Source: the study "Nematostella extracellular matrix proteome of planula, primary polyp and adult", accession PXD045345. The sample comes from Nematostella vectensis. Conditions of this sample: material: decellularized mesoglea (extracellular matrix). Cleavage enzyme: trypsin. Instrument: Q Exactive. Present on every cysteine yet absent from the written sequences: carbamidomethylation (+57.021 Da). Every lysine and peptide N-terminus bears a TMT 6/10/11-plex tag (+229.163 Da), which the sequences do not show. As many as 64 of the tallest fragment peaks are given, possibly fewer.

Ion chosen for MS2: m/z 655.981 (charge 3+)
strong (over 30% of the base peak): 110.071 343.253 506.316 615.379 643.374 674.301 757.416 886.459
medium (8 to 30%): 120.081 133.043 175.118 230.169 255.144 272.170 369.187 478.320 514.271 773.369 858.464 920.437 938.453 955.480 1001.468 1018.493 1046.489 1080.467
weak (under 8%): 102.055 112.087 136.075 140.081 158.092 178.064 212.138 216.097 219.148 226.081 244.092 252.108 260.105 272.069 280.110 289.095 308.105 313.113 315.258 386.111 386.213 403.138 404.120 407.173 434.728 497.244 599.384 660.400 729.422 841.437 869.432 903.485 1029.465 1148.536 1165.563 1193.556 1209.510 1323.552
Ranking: {"LYHNECFVCQNPR": "confident"}
Mods: only the fixed ones; Molecular formula: C82[13C]4H129N24[15N]O24S2; Calculated mass: 1964.9188 Da; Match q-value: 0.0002; Taxon: Nematostella vectensis; Observed mass: 1964.921 Da; Stretches of unproven order: none
Ions assigned: 102.055 is immonium E, 110.071 is immonium H, 112.087 is immonium R-NH3, 120.081 is immonium F, 133.043 is immonium C(cam), 136.075 is immonium Y, 158.092 is y1-NH3, 175.118 is y1, 216.097 is int NE-CO, 226.081 is int NE-H2O, 230.169 is cleaved tag, 244.092 is int NE, 252.108 is int HN, 255.144 is y2-NH3, 260.105 is int VC, 272.170 is y2, 280.110 is int CF-CO, 289.095 is int CQ, 308.105 is int CF, 315.258 is a1, 343.253 is b1, 369.187 is y3-NH3, 386.111 is int NEC-H2O, 386.213 is y3, 403.138 is int CQN, 404.120 is int NEC, 407.173 is int CFV, 434.728 is b5-H2O 2+, 478.320 is a2, 497.244 is y4-NH3, 506.316 is b2, 514.271 is y4, 615.379 is a3, 643.374 is b3, 674.301 is y5, 729.422 is a4, 757.416 is b4, 773.369 is y6, 858.464 is a5, 869.432 is b5-NH3, 886.459 is b5, 920.437 is y7, 1018.493 is a6, 1029.465 is b6-NH3, 1046.489 is b6, 1080.467 is y8, 1165.563 is a7, 1193.556 is b7, 1209.510 is y9, 1323.552 is y10